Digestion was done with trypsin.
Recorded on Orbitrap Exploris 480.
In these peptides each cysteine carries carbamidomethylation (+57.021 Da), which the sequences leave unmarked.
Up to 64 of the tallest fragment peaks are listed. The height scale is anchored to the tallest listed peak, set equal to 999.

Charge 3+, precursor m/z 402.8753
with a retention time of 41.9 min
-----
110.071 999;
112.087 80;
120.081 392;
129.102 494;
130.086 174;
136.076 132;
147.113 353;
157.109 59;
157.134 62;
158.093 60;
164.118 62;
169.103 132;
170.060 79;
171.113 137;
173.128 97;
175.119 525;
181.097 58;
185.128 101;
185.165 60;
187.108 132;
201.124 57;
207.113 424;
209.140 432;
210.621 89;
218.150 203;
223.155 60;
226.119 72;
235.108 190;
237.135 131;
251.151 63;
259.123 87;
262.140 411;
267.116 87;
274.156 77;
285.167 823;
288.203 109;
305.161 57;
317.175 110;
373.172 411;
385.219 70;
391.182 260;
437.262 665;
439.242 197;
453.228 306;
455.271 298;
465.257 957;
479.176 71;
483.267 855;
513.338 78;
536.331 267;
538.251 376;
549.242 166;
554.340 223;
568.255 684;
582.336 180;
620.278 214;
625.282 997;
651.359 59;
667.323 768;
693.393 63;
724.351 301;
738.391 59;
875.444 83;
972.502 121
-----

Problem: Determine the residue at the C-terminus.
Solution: Lysine (K).

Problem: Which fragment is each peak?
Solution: y1 +K 147.113 | y2 +D 262.140 | y3 +E 391.182 | y4 +F 538.251 | y5 +S 625.282 | y6 +V 724.351 | b2 +RQ 285.167 | b4 +PT 483.267 | b5 +V 582.336 | y1-H2O 129.102 | y1-NH3 130.086 | y3-H2O 373.172 | b4-H2O 465.257 | b6-H2O 651.359 | a4 455.271 | a5 554.340 | internal-SFED 479.176 | immonium R-NH3 112.087 | immonium F 120.081

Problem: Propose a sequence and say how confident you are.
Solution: RQPTVSFEDK
Estimated probability: 0.99

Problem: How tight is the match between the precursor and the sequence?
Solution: Taking 402.8753 as the calculated m/z, the error equals 0.0 ppm.

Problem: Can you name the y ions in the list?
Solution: y1, y2, y3, y4, y5 and y6.